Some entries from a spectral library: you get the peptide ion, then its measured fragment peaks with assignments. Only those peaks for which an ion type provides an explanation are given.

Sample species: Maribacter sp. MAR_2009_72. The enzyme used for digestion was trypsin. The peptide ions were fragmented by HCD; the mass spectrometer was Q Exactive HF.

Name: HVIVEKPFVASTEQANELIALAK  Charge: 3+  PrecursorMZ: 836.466
237.135		1.000 [b2]
209.140		0.880 [a2]
1387.755		0.377 [y13]
1458.778		0.326 [y14]
1136.137		0.320 [y21++]
942.555		0.313 [y9]
1199.642		0.293 [y11]
402.270		0.267 [y4]
1070.612		0.258 [y10]
332.207		0.251 [b3-H2O]
1136.617		0.235 [b21-H2O++]
1300.694		0.233 [y12]
350.217		0.224 [b3]
940.474		0.216 [b17++]
218.149		0.201 [y2]
331.232		0.197 [y3]
871.540		0.153 [y8]
201.124		0.145 [y2-NH3]
628.435		0.134 [y6]
578.335		0.126 [b5]
Estimated confidence: secure, 99%

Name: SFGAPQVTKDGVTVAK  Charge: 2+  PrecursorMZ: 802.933
129.102		1.000 [y1-H2O]
621.854		0.759 [y12++]
218.150		0.499 [y2]
292.128		0.441 [b3]
793.915		0.396 [precursor-H2O++]
147.113		0.382 [y1]
226.119		0.339 [int. GAP]
689.376		0.295 [y7]
1242.699		0.244 [y12]
1017.577		0.207 [y10]
574.356		0.170 [y6]
200.138		0.169 [y2-H2O]
685.881		0.146 [y14++]
130.086		0.118 [y1-NH3]
317.218		0.095 [y3]
363.168		0.094 [b4]
325.186		0.094 [int. PQV]
687.340		0.084 [b7]
Estimated confidence: secure, 99%

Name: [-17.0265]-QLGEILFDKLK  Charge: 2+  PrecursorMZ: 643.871
187.071		1.000 [int. GE]
763.471		0.679 [y6]
411.187		0.531 [b4]
650.387		0.458 [y5]
129.102		0.348 [y1-H2O]
120.081		0.309 [imm F]
102.055		0.287 [imm E]
147.113		0.272 [y1]
876.555		0.261 [y7]
524.272		0.219 [b5]
388.294		0.183 [y3]
197.128		0.161 [a2]
225.123		0.160 [b2]
503.319		0.155 [y4]
215.139		0.152 [int. EI-CO]
130.086		0.147 [y1-NH3]
504.280		0.140 [int. LFDK]
496.279		0.140 [a5]
254.150		0.132 [a3]
244.129		0.119 [int. DK]
300.155		0.119 [int. LGE]
260.198		0.111 [y2]
383.193		0.107 [a4]
199.181		0.083 [int. IL-CO]
227.176		0.069 [int. IL]
101.071		0.068 [imm Q]
531.812		0.064 [y9++]
391.196		0.061 [int. FDK]
637.357		0.060 [b6]
243.133		0.059 [int. EI]
159.077		0.050 [int. GE-CO]
438.783		0.050 [y7++]
242.188		0.049 [y2-H2O]
282.146		0.049 [b3]
745.464		0.049 [y6-H2O]
632.378		0.044 [y5-H2O]
Estimated confidence: secure, 99%

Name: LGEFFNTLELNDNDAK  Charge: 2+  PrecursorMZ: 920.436
1261.591		1.000 [b11-NH3]
918.415		0.790 [y8]
1246.577		0.679 [y11]
1132.551		0.657 [y10]
789.379		0.629 [y7]
1031.507		0.621 [y9]
129.102		0.595 [y1-H2O]
300.156		0.528 [b3]
171.113		0.489 [b2]
447.221		0.481 [b4]
676.290		0.472 [y6]
147.113		0.449 [y1]
334.140		0.414 [int. GEF]
1393.661		0.400 [b12]
562.251		0.383 [y5]
1489.707		0.260 [b13-H2O]
507.254		0.249 [y9-H2O++]
201.124		0.247 [y2-NH3]
1229.556		0.242 [y11-NH3]
218.151		0.224 [y2]
419.227		0.212 [a4]
900.403		0.206 [y8-H2O]
Estimated confidence: probable, 90%